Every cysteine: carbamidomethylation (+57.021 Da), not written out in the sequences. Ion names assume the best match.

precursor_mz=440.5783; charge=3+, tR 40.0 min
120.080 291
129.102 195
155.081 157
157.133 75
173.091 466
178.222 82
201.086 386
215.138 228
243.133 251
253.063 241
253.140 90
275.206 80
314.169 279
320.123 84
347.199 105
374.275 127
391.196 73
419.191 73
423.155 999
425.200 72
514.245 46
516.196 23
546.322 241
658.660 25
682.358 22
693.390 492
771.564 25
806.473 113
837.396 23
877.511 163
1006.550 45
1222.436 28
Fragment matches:
* 693.390 = y6
* 173.091 = a2
* 201.086 = b2
* 120.080 = imm(F)
* 314.169 = b3
* 243.133 = int EL
* 546.322 = y5
* 215.138 = int EL-CO
* 129.102 = y1-H2O
* 877.511 = y8
* 374.275 = y3
* 806.473 = y7
* 347.199 = y6^2
* 320.123 = int FGD
* 275.206 = y2
* 419.191 = int FGDV
* 425.200 = b4-H2O
* 514.245 = b5
* 1006.550 = y9
Peptide: AELEAIFGDVKK, very high, 99%
Modified residues: none
Matched intensity: 67%
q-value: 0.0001
Source protein: ATP-dependent zinc metalloprotease FtsH (ftsH, I7GG40)
Residues whose order the peaks leave open: A1-E2, G8-D9

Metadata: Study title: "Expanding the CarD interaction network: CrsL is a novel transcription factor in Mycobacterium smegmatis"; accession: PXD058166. Sample origin: Mycolicibacterium smegmatis. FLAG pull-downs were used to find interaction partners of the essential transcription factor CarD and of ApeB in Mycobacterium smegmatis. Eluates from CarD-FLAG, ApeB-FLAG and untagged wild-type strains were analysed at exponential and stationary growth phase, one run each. Recorded for this sample: material: cells; genotype: ApeB-FLAG; treatment: anhydrotetracycline induction; dose: 10 ng/mL anhydrotetracycline; time: stationary phase (24 h); medium: Middlebrook 7H9 with 0.2% glycerol and 0.05% Tween 80; extract: anti-FLAG immunoprecipitation eluate. Cleaved with trypsin. Fragmentation was carried out by HCD, with Orbitrap Fusion Lumos as the instrument.